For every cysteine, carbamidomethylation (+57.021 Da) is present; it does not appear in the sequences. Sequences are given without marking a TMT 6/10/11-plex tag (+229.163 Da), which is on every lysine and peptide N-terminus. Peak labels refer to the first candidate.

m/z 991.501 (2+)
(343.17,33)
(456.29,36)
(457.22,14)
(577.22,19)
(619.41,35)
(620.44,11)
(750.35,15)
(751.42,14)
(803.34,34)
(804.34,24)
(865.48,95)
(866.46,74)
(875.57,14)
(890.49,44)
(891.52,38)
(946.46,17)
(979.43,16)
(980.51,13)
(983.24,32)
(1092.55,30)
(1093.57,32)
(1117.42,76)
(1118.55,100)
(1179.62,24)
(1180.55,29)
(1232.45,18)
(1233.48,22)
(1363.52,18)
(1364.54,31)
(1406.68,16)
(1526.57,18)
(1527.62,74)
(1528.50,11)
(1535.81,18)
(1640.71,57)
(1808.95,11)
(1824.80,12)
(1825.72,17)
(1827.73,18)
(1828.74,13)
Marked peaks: 577.22 = y4, 803.34 = y6, 890.49 = y7, 1117.42 = y9, 1232.45 = y10, 1363.52 = y11, 1526.57 = y12, 343.17 = b1, 456.29 = b2, 619.41 = b3, 750.35 = b4, 865.48 = b5, 979.43 = b6, 1092.55 = b7, 1179.62 = b8, 457.22 = b2 M+1, 620.44 = b3 M+1, 980.51 = b6 M+1
ID: LIYMDNISPEECIR (very strong, 99%)
PTMs: only the fixed ones
Bond coverage: 9 of 13
Taxon: Saccharomyces cerevisiae
Neutral mass: 1980.987 Da
Order not shown by the fragments: P9-E10, E11-R14

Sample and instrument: Organism(s): Saccharomyces cerevisiae. Conditions of this sample: run type: fraction series; method: TMT 2-plex, multinotch SPS-MS3, Orbitrap Fusion; fraction: super-fraction 3. MS2 resolution: low (0.5 m/z tolerance).